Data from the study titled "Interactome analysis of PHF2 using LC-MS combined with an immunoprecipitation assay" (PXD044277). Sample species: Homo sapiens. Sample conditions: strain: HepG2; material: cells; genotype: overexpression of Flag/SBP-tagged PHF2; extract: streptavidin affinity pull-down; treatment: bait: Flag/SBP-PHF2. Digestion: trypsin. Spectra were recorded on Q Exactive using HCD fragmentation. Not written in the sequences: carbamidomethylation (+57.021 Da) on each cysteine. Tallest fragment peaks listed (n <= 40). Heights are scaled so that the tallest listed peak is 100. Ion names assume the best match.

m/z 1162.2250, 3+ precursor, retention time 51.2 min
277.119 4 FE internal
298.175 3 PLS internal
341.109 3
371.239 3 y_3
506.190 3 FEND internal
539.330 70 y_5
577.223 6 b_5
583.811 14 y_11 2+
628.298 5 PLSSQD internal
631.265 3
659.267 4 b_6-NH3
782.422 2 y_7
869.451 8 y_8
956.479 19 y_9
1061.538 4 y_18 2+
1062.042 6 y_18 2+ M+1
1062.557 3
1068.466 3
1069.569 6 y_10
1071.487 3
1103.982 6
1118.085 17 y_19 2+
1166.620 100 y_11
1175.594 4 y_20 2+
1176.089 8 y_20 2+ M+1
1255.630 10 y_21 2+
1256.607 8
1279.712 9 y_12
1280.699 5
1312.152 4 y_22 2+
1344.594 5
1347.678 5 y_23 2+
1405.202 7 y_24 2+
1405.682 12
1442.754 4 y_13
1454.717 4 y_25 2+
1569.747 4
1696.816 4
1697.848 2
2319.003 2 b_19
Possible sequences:
#1 AFENDVDALCN[Deamidated]LRDFFNYLPLSSQDPAPVR [98%]
Modifications: deamidation on N11; Chemical formula: C155H230N40O50S; Theoretical neutral mass: 3483.6405 Da; Matched intensity: 85%; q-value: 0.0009; Precursor neutral mass: 3483.653 Da; Order taken from the database: A1-D5, R13-N17, Q24-D25, P26-A27, P28-R30